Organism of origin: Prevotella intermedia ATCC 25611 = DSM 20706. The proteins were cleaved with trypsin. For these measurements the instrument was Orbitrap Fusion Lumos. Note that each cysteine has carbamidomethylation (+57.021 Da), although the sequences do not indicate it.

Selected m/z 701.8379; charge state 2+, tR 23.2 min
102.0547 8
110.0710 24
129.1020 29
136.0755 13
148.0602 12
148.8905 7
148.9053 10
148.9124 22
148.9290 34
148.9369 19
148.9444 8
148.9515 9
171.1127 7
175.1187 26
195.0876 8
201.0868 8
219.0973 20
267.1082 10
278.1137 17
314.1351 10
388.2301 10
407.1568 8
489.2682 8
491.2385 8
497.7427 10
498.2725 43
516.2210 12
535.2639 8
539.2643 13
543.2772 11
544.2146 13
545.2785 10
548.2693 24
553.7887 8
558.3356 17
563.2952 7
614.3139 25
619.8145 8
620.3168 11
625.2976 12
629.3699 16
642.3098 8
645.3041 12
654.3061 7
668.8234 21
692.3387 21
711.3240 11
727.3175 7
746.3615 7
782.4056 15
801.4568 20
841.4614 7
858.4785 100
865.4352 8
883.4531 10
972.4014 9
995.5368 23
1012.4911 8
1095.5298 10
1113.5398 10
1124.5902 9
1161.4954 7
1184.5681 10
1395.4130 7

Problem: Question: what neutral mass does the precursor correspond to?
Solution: Take the m/z, subtract 1.00728, multiply what remains by 2, and you get 1401.661 Da.

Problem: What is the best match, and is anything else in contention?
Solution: KVEGEAPATETAAE (prob. 99%)

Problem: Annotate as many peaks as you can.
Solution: 102.05: imm. E | 148.06: y1 | 201.09: y2-H2O | 219.10: y2 | 497.74: b10-H2O(2+) | 543.28: b5 | 548.27: b11-H2O(2+) | 614.31: b6 | 782.41: b8 | 865.44: b9-H2O | 883.45: b9 | 1012.49: b10 | 1095.53: b11-H2O | 1113.54: b11 | 1184.57: b12

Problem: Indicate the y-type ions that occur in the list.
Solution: y1 and y2.